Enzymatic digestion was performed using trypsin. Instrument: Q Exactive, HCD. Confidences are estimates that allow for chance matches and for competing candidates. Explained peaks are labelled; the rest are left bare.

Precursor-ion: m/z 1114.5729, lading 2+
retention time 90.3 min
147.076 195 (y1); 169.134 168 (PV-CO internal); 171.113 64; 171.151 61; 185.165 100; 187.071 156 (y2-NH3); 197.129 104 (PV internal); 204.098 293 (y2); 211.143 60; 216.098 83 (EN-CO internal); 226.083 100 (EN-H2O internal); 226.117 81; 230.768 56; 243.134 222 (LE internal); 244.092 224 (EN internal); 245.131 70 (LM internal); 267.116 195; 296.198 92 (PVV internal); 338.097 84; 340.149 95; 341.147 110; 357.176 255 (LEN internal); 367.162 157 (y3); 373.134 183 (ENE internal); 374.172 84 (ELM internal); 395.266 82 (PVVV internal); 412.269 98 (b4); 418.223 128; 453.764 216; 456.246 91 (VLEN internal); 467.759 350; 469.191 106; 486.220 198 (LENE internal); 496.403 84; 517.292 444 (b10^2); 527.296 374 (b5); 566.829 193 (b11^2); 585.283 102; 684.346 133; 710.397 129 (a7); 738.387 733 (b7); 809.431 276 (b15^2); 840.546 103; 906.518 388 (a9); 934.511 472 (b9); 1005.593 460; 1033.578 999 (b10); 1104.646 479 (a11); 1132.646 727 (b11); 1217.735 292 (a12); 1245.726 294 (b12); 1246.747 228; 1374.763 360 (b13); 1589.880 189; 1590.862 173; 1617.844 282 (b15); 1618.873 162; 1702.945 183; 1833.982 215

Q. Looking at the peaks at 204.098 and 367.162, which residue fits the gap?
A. Observed difference: 163.064. Matching residue: tyrosine (Y). Residue mass: 163.063.

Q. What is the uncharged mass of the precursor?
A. 2227.131 Da, where the mass equals 2 times (m/z − 1.00728).

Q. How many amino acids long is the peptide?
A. Residue count: 20.

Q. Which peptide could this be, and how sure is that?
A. AAIRDPNPVVVLENELMYGQ
Chance of being right: 99%

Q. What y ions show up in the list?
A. y1, y2 and y3.

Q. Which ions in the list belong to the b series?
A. b4, b5, b7, b9, b10, b11, b12, b13 and b15.

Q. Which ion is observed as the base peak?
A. Assignment for m/z 1033.578: b10, i.e. the first 10 residues (AAIRDPNPVV), charge 1+.

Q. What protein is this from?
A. Pyruvate dehydrogenase E1 component subunit beta (MMYC01_206858, A0A175W190), residues 207 to 226.